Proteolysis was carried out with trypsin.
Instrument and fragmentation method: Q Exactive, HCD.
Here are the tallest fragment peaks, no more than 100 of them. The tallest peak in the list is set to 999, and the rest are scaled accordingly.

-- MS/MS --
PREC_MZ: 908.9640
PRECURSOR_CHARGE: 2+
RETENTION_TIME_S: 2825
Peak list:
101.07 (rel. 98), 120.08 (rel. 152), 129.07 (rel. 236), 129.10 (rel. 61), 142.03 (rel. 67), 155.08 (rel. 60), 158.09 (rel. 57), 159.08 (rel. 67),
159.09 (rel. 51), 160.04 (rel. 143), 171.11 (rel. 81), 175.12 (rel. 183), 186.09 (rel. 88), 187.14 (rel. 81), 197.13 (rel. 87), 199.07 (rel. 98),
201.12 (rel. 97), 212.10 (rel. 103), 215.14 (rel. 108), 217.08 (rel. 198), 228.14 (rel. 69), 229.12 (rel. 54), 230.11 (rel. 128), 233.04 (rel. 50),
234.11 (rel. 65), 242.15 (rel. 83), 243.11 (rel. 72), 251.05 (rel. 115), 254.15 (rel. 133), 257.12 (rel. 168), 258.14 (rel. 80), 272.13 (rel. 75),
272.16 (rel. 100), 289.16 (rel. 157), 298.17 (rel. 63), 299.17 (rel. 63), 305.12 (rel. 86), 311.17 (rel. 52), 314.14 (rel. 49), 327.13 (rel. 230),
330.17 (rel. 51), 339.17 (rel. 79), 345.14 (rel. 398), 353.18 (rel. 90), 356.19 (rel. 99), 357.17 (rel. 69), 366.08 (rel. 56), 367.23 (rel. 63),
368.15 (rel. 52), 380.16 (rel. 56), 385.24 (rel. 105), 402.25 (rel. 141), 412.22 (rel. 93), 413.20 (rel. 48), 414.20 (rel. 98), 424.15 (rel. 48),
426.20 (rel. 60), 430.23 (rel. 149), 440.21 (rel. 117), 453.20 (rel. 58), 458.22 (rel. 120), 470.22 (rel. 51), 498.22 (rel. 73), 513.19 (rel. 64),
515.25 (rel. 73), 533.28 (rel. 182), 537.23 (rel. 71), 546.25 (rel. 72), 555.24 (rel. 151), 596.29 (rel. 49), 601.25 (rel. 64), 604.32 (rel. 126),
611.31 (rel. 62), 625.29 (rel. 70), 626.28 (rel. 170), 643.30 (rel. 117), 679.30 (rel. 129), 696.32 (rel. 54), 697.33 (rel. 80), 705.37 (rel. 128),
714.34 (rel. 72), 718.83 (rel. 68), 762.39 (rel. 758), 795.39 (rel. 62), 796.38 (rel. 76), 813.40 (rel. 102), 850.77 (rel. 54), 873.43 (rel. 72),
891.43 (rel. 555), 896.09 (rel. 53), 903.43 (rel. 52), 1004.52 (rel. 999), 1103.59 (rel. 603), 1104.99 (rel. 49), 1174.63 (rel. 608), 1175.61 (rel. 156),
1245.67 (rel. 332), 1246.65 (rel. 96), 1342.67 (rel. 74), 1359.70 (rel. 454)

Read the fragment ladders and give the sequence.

The precursor at m/z 908.9640 with charge 2+ has a neutral mass of 1815.913 Da.

y series, read from the C-terminus, beginning at water plus a proton (19.018):
y1 175.12: +156.10 = R
y2 289.16: +114.04 = N
y3 402.25: +113.09 = L/I
y4 533.28: +131.03 = M
y5 604.32: +71.04 = A
y6 705.37: +101.05 = T
y7 762.39: +57.02 = G
y8 891.43: +129.04 = E
y9 1004.52: +113.09 = L/I
y10 1103.59: +99.07 = V
y11 1174.63: +71.04 = A
y12 1245.67: +71.04 = A
y13 1359.70: +114.03 = N
Interval from the last y ion to the full peptide (MH+): 457.22 = unidentified residues

The b-ion series, read from the N-terminus, with a start of 1.007 (one proton):
b? 129.07: +128.06 = possibly Q, or A + G
b? 230.11: +101.04 = T
b? 345.14: +115.03 = D
b? 458.22: +113.08 = L/I
b? 643.30: +185.08 = possibly A + N, or G + Q
b? 714.34: +71.04 = A
b? 813.40: +99.06 = V

What the steps support is <128.06>TDLNAAVLEGTAMLNR; they leave the rest open. I and L are not distinguished.

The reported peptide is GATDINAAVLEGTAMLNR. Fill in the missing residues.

128.06: GA, 128.059 by calculation
Calculated mass 1815.915 Da; observed 1815.913 Da.

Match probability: 0.99
What each peak is: a2 at 101.07 | b2 at 129.07 | y1-NH3 at 158.09 | internal GT at 159.08 | internal AV at 171.11 | y1 at 175.12 | internal NA at 186.09 | internal TD-H2O at 199.07 | internal DI-CO at 201.12 | b3-H2O at 212.10 | internal TD at 217.08 | internal IN at 228.14 | internal DI at 229.12 | b3 at 230.11 | internal AAV at 242.15 | internal NAA at 257.12 | y2-NH3 at 272.13 | y2 at 289.16 | internal INA at 299.17 | b4-H2O at 327.13 | internal TDI at 330.17 | b4 at 345.14 | internal NAAV at 356.19 | y3 at 402.25 | internal DINA at 414.20 | a5 at 430.23 | b5-H2O at 440.21 | b5 at 458.22 | y4 at 533.28 | b6-NH3 at 555.24 | y5 at 604.32 | b7-H2O at 625.29 | b7-NH3 at 626.28 | b7 at 643.30 | b8-H2O at 696.32 | y6 at 705.37 | b8 at 714.34 | y7 at 762.39 | b9-H2O at 795.39 | b9-NH3 at 796.38 | b9 at 813.40 | y8-H2O at 873.43 | y8 at 891.43 | y9 at 1004.52 | y10 at 1103.59 | y11 at 1174.63 | y12 at 1245.67 | y13-NH3 at 1342.67 | y13 at 1359.70